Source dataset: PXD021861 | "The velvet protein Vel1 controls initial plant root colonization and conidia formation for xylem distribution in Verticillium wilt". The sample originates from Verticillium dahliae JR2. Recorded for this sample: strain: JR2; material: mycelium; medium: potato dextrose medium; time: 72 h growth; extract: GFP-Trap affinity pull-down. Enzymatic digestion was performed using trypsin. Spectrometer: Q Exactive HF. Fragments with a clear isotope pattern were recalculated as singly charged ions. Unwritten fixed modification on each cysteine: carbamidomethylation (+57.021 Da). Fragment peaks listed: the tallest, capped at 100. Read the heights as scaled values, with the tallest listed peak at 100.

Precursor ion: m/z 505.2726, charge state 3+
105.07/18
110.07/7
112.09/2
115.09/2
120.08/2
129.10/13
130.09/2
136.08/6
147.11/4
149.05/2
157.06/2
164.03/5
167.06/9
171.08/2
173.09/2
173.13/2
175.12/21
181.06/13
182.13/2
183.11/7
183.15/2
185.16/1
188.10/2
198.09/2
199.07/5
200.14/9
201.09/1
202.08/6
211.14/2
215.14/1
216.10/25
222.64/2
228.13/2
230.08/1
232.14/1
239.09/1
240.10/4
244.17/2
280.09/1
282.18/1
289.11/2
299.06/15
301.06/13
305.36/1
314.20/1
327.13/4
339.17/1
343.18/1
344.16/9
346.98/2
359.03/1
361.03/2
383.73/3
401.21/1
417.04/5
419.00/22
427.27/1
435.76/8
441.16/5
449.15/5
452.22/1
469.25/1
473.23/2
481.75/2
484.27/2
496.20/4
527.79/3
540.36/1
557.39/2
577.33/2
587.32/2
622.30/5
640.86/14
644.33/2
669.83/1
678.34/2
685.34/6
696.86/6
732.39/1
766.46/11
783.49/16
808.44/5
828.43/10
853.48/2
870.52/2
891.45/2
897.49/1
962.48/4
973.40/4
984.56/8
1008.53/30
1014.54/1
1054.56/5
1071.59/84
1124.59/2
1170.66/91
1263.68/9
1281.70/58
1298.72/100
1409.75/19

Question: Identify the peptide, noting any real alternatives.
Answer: SQQVSNSPEIIRR
Probability correct: 0.99
Not ruled out: none found

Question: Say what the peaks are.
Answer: 175.12: y1 | 557.39: y4 | 783.49: y6 | 870.52: y7 | 435.76: y7++ | 984.56: y8 | 1071.59: y9 | 1170.66: y10 | 1298.72: y11 | 216.10: b2 | 344.16: b3 | 314.20: y2-NH3 | 427.27: y3-NH3 | 540.36: y4-NH3 | 766.46: y6-NH3 | 383.73: y6-NH3++ | 484.27: y8-NH3++ | 1054.56: y9-NH3 | 1281.70: y11-NH3 | 640.86: y11-H2O++ | 1409.75: y12-NH3 | 198.09: b2-H2O | 199.07: b2-NH3 | 327.13: b3-NH3 | 188.10: a2 | 200.14: internal QV-CO | 202.08: internal SN | 228.13: internal QV | 289.11: internal SNS | 112.09: imm. R-NH3

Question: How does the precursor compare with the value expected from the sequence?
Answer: Theoretical m/z = 505.2742, thus error = -3.2 ppm.

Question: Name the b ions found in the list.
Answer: b2 and b3.